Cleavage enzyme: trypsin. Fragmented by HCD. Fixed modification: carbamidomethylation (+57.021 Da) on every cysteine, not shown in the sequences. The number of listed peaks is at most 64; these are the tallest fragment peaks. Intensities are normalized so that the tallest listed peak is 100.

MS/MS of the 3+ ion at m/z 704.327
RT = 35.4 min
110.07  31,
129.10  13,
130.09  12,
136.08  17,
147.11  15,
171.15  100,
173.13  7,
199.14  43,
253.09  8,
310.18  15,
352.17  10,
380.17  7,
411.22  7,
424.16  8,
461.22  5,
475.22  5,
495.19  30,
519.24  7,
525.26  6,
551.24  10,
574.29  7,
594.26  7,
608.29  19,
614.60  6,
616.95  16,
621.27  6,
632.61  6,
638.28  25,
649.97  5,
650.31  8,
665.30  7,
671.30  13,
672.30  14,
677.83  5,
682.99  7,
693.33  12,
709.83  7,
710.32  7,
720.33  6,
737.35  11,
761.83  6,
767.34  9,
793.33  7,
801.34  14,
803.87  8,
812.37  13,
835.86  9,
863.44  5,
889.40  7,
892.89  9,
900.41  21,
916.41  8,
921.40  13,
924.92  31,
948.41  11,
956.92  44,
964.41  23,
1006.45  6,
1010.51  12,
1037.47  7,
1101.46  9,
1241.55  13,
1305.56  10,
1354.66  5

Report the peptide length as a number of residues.
18 residues long.

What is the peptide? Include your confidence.
VVAGNHDIGFHYEM[+15.9949]NTYK
ID confidence: high, 99%

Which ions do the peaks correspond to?
147.11 y1; 310.18 y2; 411.22 y3; 525.26 y4; 672.30 y5; 801.34 y6; 964.41 y7; 1101.46 y8; 551.24 y8²⁺; 1305.56 y10; 709.83 y11²⁺; 767.34 y12²⁺; 835.86 y13²⁺; 892.89 y14²⁺; 921.40 y15²⁺; 614.60 y15³⁺; 956.92 y16²⁺; 638.28 y16³⁺; 1006.45 y17²⁺; 671.30 y17³⁺; 199.14 b2; 693.33 b7; 863.44 b9; 1010.51 b10; 574.29 b11²⁺; 720.33 b13²⁺; 129.10 y1-H2O; 130.09 y1-NH3; 737.35 y6-CH4SO; 900.41 y7-CH4SO; 1037.47 y8-CH4SO; 519.24 y8-CH4SO²⁺; 677.83 y11-CH4SO²⁺; 803.87 y13-CH4SO²⁺; 889.40 y15-CH4SO²⁺; 924.92 y16-CH4SO²⁺; 948.41 y16-NH3²⁺; 171.15 a2; 682.99 precursor-CH4SO³⁺; 253.09 HD internal; 380.17 AGNH internal; 424.16 GNHD internal; 110.07 H immonium; 136.08 Y immonium; 710.32 y11²⁺ M+1